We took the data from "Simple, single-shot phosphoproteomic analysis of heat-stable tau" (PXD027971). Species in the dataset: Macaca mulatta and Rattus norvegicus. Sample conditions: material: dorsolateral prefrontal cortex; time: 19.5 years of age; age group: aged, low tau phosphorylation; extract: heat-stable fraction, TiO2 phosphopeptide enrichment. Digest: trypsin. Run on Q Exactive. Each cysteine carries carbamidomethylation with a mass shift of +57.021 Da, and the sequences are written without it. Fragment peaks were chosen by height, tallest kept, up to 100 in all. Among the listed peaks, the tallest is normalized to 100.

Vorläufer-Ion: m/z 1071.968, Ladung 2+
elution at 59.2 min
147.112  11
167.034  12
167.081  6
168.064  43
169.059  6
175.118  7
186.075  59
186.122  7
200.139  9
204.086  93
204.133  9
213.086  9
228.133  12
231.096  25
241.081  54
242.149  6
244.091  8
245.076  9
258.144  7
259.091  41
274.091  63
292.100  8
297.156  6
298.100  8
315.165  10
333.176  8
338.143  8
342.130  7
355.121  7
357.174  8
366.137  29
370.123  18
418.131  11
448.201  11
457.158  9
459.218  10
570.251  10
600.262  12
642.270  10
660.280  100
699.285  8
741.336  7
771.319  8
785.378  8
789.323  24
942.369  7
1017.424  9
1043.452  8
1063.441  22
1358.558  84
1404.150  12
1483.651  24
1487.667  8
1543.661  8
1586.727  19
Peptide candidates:
* NLENEGKPEDEVEPDDEGK | 0.99
Modifications: none; Formula: C87H135N23O40; Intensity explained: 39%; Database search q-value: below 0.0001; Measured neutral mass: 2141.921 Da
Ions assigned:
| m/z | ion |
|---|---|
| 147.112 | y1+ |
| 186.122 | y2-H2O+ |
| 200.139 | a2+ |
| 204.133 | y2+ |
| 228.133 | b2+ |
| 315.165 | y3-H2O+ |
| 333.176 | y3+ |
| 342.130 | int PED |
| 357.174 | b3+ |
| 448.201 | y4+ |
| 457.158 | int EPDD |
| 600.262 | b5+ |
| 642.270 | y6-H2O+ |
| 660.280 | y6+ |
| 771.319 | y7-H2O+ |
| 785.378 | b7+ |
| 789.323 | y7+ |
| 1017.424 | y9+ |
| 1063.441 | parent-NH3++ |
| 1358.558 | y12+ |
| 1483.651 | b13+ |
| 1543.661 | y14+ |